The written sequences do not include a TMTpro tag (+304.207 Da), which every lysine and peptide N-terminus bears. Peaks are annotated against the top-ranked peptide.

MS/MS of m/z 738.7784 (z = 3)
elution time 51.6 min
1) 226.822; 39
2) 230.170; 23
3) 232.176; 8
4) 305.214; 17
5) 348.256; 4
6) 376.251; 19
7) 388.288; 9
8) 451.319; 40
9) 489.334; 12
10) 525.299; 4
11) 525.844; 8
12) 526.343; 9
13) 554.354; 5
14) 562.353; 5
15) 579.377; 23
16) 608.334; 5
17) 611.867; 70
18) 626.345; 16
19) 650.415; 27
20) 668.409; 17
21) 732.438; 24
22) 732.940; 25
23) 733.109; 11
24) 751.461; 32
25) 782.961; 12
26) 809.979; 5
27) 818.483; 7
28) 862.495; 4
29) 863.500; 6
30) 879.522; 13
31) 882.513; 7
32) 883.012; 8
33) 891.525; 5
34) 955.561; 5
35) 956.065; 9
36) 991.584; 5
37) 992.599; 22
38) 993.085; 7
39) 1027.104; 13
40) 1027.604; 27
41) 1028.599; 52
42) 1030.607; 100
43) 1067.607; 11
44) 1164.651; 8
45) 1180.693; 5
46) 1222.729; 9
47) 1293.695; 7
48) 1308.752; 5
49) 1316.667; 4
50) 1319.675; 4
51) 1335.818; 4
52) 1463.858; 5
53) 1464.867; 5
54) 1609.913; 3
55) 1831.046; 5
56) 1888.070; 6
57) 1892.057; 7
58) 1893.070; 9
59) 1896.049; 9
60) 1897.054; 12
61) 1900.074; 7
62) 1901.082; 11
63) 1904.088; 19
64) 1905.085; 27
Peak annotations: 451.319 y1, 579.377 y2, 650.415 y3, 751.461 y4, 879.522 y5, 992.599 y6, 1164.651 y8, 1293.695 y9, 863.500 y10++, 376.251 b1, 489.334 b2, 525.844 b4++, 554.354 b5++, 1222.729 b6, 611.867 b6++, 1335.818 b7, 668.409 b7++, 1463.858 b8, 732.438 b8++, 782.961 b9++, 818.483 b10++, 882.513 b11++, 562.353 y2-NH3, 862.495 y5-NH3, 348.256 a1, 733.109 parent-NH3+++, 305.214 cleaved tag, 526.343 b4++ M+1, 732.940 b8++ M+1, 883.012 b11++ M+1, 1464.867 b8 M+1
Peptide call: ALKEGDIQTAQK (confidence 99%)
Mods: only the fixed ones
Chemical formula: C79[13C]21H171N19[15N]6O29
Theoretical neutral mass: 2213.3201 Da
Precursor error: -3.0 ppm
Explained intensity: 49%
Bond coverage: 11 of 11
Observed mass: 2213.313 Da
Order taken from the database: none

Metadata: Enzyme: trypsin. Acquired on Orbitrap Fusion Lumos.